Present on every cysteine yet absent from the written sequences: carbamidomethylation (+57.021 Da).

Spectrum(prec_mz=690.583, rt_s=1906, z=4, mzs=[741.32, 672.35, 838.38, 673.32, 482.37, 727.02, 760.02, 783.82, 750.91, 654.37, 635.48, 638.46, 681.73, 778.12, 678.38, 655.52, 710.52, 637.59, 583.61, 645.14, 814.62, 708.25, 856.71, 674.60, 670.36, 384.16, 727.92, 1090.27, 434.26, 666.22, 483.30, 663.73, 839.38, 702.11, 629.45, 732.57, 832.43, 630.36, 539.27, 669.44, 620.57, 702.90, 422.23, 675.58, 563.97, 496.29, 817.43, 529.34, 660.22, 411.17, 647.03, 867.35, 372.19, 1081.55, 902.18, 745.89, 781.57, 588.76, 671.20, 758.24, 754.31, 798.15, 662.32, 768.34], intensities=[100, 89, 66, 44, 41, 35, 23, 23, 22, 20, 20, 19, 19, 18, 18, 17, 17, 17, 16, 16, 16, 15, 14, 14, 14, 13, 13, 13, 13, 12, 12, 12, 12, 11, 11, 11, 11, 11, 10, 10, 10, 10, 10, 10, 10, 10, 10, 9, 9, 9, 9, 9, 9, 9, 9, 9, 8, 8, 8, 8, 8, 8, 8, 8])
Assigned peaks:
| m/z | ion |
|---|---|
| 741.32 | y20^3 |
| 838.38 | y22^3 |
| 482.37 | y4 |
| 727.02 | b19^3 |
| 783.82 | b13^2 or y21^3 |
| 638.46 | y6 |
| 1090.27 | b19^2 |
| 483.30 | y4 M+1 |
| 539.27 | b4 |
| 411.17 | b3 |
| 647.03 | y12^2 |
| 867.35 | b7-17 or y23^3 |
| 902.18 | b15^2 |
Top hit: CSYQPTM[Oxidation]EGIHM[Oxidation]VHVTFAGVPIPR
P(correct): 98%
Theoretical neutral mass: 2758.3029 Da
Backbone bonds with an ion: 8 of 23
Protein: Filamin A (FLNA, F7BH02)
Position in protein: 444-467
Order not shown by the fragments: C1-S2, P5-M12, V13-V15, T16-A18, P21-R24

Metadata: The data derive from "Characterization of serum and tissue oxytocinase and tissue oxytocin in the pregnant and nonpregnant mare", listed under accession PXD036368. The origin of the sample is Equus caballus. Digestion: trypsin. Mass spectrometer: Orbitrap Fusion. MS2 resolution: low (0.5 m/z tolerance).